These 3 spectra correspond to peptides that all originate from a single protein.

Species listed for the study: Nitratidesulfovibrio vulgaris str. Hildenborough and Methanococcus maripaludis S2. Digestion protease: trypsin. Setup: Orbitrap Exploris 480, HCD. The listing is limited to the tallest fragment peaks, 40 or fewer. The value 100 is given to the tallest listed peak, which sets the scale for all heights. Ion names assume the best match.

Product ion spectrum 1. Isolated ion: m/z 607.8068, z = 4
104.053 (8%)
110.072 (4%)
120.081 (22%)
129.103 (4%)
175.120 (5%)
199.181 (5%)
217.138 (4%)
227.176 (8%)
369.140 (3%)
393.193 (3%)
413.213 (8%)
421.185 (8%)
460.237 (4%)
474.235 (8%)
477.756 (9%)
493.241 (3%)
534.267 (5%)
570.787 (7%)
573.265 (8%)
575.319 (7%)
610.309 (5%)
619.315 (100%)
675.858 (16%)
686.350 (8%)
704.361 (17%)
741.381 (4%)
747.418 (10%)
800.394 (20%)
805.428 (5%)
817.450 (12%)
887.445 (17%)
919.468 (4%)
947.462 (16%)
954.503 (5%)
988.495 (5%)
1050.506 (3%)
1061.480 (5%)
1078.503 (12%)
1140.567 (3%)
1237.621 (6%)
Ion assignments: 104.053 Imm-M, 110.072 Imm-H, 120.081 Imm-F, 175.120 y1, 413.213 y11+++, 421.185 PGEH internal, 474.235 b8++, 477.756 y8++, 534.267 PGEHI internal, 570.787 y10++, 573.265 b5, 575.319 y5, 610.309 y11-H2O++, 619.315 y11++, 675.858 y12++, 686.350 b6, 704.361 y6, 741.381 y13++, 800.394 b7, 817.450 y7, 919.468 y16-H2O++, 947.462 b8, 954.503 y8, 1050.506 a9, 1061.480 b9-NH3, 1078.503 b9, 1140.567 y10, 1237.621 y11
Best match: TERGEINFMIPGEHIEATVER
Assignment confidence: 99%
Not ruled out: nothing close

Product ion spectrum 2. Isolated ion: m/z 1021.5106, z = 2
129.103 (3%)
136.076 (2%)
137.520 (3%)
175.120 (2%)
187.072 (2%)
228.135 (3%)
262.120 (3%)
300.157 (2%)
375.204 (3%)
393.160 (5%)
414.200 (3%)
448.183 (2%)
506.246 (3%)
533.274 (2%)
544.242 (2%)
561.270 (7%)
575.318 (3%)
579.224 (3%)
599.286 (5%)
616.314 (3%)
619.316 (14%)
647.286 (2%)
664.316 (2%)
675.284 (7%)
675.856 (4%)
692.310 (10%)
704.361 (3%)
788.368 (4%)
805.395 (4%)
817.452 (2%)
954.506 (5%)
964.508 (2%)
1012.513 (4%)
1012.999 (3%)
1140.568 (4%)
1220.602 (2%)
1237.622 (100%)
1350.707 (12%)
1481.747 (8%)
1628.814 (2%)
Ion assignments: 175.120 y1, 187.072 b2, 228.135 IN internal, 262.120 NF internal, 300.157 b3, 375.204 INF internal, 393.160 NFM internal, 414.200 b4, 506.246 INFM internal, 533.274 y9-H2O++, 544.242 b5-NH3, 561.270 b5, 575.318 y5, 619.316 y11++, 664.316 a6, 675.284 b6-NH3, 675.856 y12++, 692.310 b6, 704.361 y6, 788.368 b7-NH3, 805.395 b7, 817.452 y7, 954.506 y8, 1012.513 parent-H2O++, 1012.999 parent-NH3++, 1140.568 y10, 1220.602 y11-NH3, 1237.622 y11, 1350.707 y12, 1481.747 y13, 1628.814 y14
Best match: GEINFMIPGEHIEATVER
Assignment confidence: 99%
Not ruled out: nothing close

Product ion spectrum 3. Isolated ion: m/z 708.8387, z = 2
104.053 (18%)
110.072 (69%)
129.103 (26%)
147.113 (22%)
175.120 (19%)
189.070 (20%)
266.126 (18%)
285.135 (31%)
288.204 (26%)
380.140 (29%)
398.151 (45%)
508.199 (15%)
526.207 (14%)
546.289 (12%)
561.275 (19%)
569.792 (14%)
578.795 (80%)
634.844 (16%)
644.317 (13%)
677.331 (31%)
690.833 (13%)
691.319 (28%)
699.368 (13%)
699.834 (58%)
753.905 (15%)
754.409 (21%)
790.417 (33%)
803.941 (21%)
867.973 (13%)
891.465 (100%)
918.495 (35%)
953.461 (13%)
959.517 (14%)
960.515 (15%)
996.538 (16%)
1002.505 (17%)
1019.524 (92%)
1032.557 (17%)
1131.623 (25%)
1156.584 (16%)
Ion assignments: 104.053 Imm-M, 110.072 Imm-H, 175.120 y1, 266.126 HQ internal, 288.204 y2, 380.140 b3-H2O, 398.151 b3, 508.199 b4-H2O, 526.207 b4, 546.289 y4, 569.792 y9-H2O++, 578.795 y9++, 644.317 y10++, 677.331 y5, 699.834 parent-H2O++, 790.417 y6, 891.465 y7, 1002.505 y8-NH3, 1019.524 y8, 1156.584 y9
Best match: EMHQTLMEELR
Assignment confidence: 99%
Not ruled out: nothing close

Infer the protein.
DUF169 domain-containing protein (DVU_0186, Q72FM7, Nitratidesulfovibrio vulgaris).

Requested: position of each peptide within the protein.
EMHQTLMEELR (7-17), TERGEINFMIPGEHIEATVER (201-221), GEINFMIPGEHIEATVER (204-221).

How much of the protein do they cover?
The covered part amounts to 32 of 259 residues (12%).